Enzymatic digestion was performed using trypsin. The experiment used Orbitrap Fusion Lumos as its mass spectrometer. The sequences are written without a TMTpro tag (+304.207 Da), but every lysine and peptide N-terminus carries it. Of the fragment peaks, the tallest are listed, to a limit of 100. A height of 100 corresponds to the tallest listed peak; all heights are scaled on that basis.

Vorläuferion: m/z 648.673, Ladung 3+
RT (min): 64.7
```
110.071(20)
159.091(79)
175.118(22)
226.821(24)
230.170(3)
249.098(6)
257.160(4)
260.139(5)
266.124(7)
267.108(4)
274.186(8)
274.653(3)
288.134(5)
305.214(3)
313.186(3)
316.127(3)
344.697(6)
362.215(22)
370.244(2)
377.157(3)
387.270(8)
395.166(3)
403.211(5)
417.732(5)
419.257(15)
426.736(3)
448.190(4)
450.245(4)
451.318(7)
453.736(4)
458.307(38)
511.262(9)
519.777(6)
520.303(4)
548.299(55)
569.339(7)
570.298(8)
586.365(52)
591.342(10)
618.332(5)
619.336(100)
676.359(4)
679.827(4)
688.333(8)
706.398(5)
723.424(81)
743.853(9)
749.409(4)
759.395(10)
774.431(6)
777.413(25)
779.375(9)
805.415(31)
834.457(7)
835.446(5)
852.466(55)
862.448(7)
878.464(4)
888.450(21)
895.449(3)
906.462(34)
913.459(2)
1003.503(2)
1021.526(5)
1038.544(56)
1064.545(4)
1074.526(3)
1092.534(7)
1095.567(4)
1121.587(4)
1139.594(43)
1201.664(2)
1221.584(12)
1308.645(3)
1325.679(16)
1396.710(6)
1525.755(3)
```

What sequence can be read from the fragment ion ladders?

Since the precursor at m/z 648.673 has charge 3+, its neutral mass is 1942.997 Da.

The y ions, taken from the C-terminus, build up from water plus a proton (19.018):
y1 175.118: +156.100 = R
y2 274.186: +99.068 = V
y3 387.270: +113.084 = L/I
y4 458.307: +71.037 = A
y5 586.365: +128.058 = Q
y6 723.424: +137.059 = H
y7 852.466: +129.042 = E
y8 1038.544: +186.078 = W
y9 1139.594: +101.050 = T
y10 1325.679: +186.085 = W
y11 1396.710: +71.031 = A
y12 1525.755: +129.045 = E
Last y ion to MH+: 418.25 = N with the terminal +304.21

b ions: N-terminus first, starting mass one proton (1.007):
b1 419.257: +418.250 = N with the terminal +304.21
b2 548.299: +129.042 = E
b3 619.336: +71.037 = A
b4 805.415: +186.079 = W
b5 906.462: +101.047 = T
b6 1092.534: +186.072 = W
b7 1221.584: +129.050 = E

Spectrum assigned to NEAWTWEHQALVR (calc. 1942.997 Da). The ladders do not distinguish L from I.

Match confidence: 99%
Labelled peaks: Imm-H = 110.07, Imm-W = 159.09, y1+ = 175.12, internal EH-H2O = 249.10, y2-NH3+ = 257.16, internal WT-CO = 260.14, internal HQ = 266.12, internal EH = 267.11, y2+ = 274.19, internal WT = 288.13, tag ion = 305.21, internal QAL = 313.19, internal WE = 316.13, y6++ = 362.22, y3-NH3+ = 370.24, internal EHQ-H2O = 377.16, y3+ = 387.27, internal EHQ = 395.17, y7-H2O++ = 417.73, b1+ = 419.26, y7++ = 426.74, internal HQAL = 450.25, y4+ = 458.31, y8-NH3++ = 511.26, y8++ = 519.78, a2+ = 520.30, b2+ = 548.30, y5-NH3+ = 569.34, y9++ = 570.30, y5+ = 586.37, a3+ = 591.34, b3+ = 619.34, b8++ = 679.83, y6-NH3+ = 706.40, y6+ = 723.42, b9++ = 743.85, b10++ = 779.38, b4+ = 805.42, y7-H2O+ = 834.46, y7-NH3+ = 835.45, y7+ = 852.47, a5+ = 878.46, b5-H2O+ = 888.45, b5+ = 906.46, y8-NH3+ = 1021.53, y8+ = 1038.54, a6+ = 1064.55, b6-H2O+ = 1074.53, b6+ = 1092.53, y9-H2O+ = 1121.59, y9+ = 1139.59, b7+ = 1221.58, y10-NH3+ = 1308.65, y10+ = 1325.68, y11+ = 1396.71, y12+ = 1525.76